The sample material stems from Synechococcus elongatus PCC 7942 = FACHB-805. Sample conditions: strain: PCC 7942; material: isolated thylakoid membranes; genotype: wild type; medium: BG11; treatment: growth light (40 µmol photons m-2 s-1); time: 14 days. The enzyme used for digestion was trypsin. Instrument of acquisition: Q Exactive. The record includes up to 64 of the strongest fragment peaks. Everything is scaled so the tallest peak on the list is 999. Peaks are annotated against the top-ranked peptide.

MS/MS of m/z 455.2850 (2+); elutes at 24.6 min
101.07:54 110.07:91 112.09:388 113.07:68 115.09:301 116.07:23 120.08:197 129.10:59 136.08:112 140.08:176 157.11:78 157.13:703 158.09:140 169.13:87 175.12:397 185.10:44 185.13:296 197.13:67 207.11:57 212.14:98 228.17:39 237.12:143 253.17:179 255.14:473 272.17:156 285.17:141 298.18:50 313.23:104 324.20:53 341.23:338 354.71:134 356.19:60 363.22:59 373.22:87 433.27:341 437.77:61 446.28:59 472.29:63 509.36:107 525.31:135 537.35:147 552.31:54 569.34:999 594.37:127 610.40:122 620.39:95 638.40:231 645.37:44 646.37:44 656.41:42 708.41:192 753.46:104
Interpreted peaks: 569.34: y5; 157.13: a2; 255.14: y2-NH3; 175.12: y1; 112.09: immonium R-NH3; 341.23: b3; 185.13: b2; 638.40: b6; 708.41: y6-NH3; 272.17: y2; 537.35: b5; 285.17: y5 2+; 158.09: y1-NH3; 354.71: y6-NH3 2+; 610.40: a6; 509.36: a5; 313.23: a3; 620.39: b6-H2O; 169.13: internal PV-CO; 373.22: y3; 157.11: y1-H2O; 197.13: internal PV; 472.29: y4; 356.19: y3-NH3; 446.28: prec-H2O 2+; 363.22: y6 2+; 552.31: y5-NH3; 324.20: b3-NH3; 298.18: internal PVT
Suggested sequence: ALRPVTPR - 99%
Modifications: none | Elemental formula: C40H72N14O10 | Monoisotopic mass: 908.5556 Da | Precursor mass error: -0.2 ppm | Intensity explained: 70% | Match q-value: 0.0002 | Observed mass: 908.555 Da | Residues whose order the peaks leave open: A1-L2